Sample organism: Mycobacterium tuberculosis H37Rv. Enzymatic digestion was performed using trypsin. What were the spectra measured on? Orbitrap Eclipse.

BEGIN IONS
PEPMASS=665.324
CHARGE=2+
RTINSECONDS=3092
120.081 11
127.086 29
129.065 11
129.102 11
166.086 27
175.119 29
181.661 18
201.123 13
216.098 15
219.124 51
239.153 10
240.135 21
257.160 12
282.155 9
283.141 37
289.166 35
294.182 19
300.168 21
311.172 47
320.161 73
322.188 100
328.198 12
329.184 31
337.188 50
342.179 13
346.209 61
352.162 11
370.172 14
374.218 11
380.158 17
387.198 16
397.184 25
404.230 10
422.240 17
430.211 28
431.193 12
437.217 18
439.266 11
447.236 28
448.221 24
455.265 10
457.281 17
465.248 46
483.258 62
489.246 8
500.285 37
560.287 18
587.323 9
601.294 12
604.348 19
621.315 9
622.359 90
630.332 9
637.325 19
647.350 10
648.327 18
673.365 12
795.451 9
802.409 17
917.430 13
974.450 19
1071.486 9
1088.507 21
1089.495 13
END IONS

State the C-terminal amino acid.
The residue is arginine (R).

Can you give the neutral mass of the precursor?
In daltons, 1328.633, from (m/z − 1.00728) × 2.

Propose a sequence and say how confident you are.
AGINGDELADQAR (high, 99%)

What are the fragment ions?
b2 129.065
y1 175.119
y6²⁺ 337.188
y3 374.218
y4 489.246
y5 560.287
y11²⁺ 601.294
y6 673.365
y7 802.409
y8 917.430
y9 974.450
y10-NH3 1071.486
y10 1088.507